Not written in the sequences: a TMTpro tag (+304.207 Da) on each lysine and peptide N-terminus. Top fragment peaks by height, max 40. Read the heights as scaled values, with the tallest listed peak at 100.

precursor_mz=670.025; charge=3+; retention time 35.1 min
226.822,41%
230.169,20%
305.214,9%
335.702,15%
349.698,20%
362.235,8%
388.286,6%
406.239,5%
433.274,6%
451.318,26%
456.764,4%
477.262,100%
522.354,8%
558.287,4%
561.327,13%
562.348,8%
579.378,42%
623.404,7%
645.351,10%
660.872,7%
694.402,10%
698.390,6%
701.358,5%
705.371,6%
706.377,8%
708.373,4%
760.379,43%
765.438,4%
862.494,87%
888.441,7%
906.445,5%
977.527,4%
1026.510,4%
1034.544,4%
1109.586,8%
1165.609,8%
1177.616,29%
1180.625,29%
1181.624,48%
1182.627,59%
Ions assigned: 305.21 [whole tag], 349.70 [b3++], 406.24 [b4++], 433.27 [b1+], 451.32 [y1+], 456.76 [b5++], 522.35 [y2+], 561.33 [b2+], 623.40 [y3+], 698.39 [b3+]
Top hit: QQHLTENDDTAK, probability 0.90
Modifications: only the fixed ones
Monoisotopic mass: 2007.0518 Da
Explained intensity: 14%
Cleavages seen: 8 of 11
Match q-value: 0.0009
Source protein: Uncharacterized protein (Bd2391, Q6MKJ7)
Location: 449-460
Taxon: Bdellovibrio bacteriovorus

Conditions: Sample source (organism): Bdellovibrio bacteriovorus HD100. Conditions of this sample: strain: HD100 and K-12 MG1655; material: cell pellet; genotype: wild type; medium: Ca/HEPES buffer. Enzyme used for proteolysis: trypsin. Analysis was carried out on Orbitrap Fusion Lumos.